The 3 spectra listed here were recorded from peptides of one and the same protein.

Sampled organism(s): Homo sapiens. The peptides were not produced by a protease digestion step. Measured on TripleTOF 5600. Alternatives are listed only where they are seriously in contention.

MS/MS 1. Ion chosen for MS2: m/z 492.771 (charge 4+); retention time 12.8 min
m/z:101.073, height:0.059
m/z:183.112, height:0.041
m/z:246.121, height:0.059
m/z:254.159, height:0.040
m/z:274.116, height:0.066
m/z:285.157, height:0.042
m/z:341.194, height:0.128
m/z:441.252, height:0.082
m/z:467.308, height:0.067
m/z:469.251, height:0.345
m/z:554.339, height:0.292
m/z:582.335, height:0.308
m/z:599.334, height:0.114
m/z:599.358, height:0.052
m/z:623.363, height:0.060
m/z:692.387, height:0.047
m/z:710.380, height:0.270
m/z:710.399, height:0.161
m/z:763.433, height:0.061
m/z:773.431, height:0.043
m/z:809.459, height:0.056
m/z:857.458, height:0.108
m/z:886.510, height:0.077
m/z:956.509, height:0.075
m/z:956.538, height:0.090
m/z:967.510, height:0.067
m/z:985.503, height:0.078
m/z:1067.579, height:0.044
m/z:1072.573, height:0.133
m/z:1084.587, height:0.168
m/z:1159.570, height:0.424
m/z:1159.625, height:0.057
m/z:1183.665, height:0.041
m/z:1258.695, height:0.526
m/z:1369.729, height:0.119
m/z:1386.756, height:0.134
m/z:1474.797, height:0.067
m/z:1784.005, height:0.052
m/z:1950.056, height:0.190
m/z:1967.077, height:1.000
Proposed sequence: SPRQIQVSWLREGKQVG, firm
Explained peaks:
| m/z | ion |
|---|---|
| 285.157 | y3-H2O+ |
| 341.194 | b3+ |
| 469.251 | b4+ |
| 554.339 | a5+ |
| 582.335 | b5+ |
| 623.363 | internal PRQIQ |
| 692.387 | b6-H2O+ |
| 710.399 | b6+ |
| 773.431 | y7+ |
| 809.459 | b7+ |
| 886.510 | y8+ |
| 1072.573 | y9+ |
| 1159.625 | y10+ |
| 1258.695 | y11+ |
| 1369.729 | y12-NH3+ |
| 1386.756 | y12+ |
| 1784.005 | y15+ |

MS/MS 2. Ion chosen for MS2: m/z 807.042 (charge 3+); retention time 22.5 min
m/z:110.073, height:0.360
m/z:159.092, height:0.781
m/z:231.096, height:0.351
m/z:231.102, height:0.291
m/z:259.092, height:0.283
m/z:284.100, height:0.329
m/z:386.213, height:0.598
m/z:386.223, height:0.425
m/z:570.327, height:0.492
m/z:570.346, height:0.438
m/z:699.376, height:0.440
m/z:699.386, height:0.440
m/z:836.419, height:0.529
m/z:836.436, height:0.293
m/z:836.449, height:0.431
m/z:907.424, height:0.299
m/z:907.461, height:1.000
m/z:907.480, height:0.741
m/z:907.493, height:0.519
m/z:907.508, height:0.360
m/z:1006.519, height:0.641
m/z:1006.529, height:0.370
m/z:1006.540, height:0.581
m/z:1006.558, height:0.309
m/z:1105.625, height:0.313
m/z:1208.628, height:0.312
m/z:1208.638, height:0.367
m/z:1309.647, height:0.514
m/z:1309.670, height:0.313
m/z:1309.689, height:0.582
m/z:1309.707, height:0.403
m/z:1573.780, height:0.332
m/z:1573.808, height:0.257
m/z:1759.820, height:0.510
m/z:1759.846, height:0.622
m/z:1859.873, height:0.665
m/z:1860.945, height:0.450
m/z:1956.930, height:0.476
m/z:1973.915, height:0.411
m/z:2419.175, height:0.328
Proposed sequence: EEWNTGETYTCVVAHEALPNR, firm
Explained peaks:
| m/z | ion |
|---|---|
| 110.073 | imm(H) |
| 159.092 | imm(W) |
| 231.096 | a2+ |
| 259.092 | b2+ |
| 386.213 | y3+ |
| 570.327 | y5+ |
| 699.376 | y6+ |
| 836.436 | y7+ |
| 907.480 | y8+ |
| 1006.540 | y9+ |
| 1105.625 | y10+ |
| 1208.628 | y11+ |
| 1309.670 | y12+ |
| 1573.780 | y14+ |
| 1759.846 | y16+ |
| 1956.930 | y18-H2O+ |

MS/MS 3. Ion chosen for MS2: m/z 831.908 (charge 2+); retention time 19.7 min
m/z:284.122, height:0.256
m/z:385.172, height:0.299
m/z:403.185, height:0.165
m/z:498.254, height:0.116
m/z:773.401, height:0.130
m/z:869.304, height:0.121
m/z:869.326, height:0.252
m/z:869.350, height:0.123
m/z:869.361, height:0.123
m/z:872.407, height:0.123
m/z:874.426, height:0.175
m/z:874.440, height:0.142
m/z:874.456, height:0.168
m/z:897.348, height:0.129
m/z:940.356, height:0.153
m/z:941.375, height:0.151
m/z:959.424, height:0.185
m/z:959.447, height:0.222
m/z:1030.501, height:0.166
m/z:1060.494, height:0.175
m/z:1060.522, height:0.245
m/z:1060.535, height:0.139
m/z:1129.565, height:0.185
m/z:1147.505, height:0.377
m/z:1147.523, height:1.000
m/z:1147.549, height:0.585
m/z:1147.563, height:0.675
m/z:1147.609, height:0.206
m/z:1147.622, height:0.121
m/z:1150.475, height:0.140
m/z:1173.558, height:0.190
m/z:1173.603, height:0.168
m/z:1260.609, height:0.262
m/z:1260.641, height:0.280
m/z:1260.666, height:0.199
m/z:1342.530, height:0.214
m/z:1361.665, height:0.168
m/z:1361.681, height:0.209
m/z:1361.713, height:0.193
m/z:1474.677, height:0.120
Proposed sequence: DSVTISWTRQNGEAV, firm
Explained peaks:
| m/z | ion |
|---|---|
| 284.122 | b3-H2O+ |
| 385.172 | b4-H2O+ |
| 403.185 | b4+ |
| 498.254 | b5-H2O+ |
| 773.401 | y7+ |
| 872.407 | b8-H2O+ |
| 874.440 | y8+ |
| 1060.522 | y9+ |
| 1147.549 | y10+ |
| 1260.641 | y11+ |
| 1361.681 | y12+ |
| 1474.677 | b13+ |

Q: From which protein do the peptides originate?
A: Immunoglobulin heavy constant mu (IGHM, P01871).

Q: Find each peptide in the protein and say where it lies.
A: SPRQIQVSWLREGKQVG (140-156), DSVTISWTRQNGEAV (253-267), EEWNTGETYTCVVAHEALPNR (403-423).

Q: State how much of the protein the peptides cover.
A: 11% (53 of 474 residues).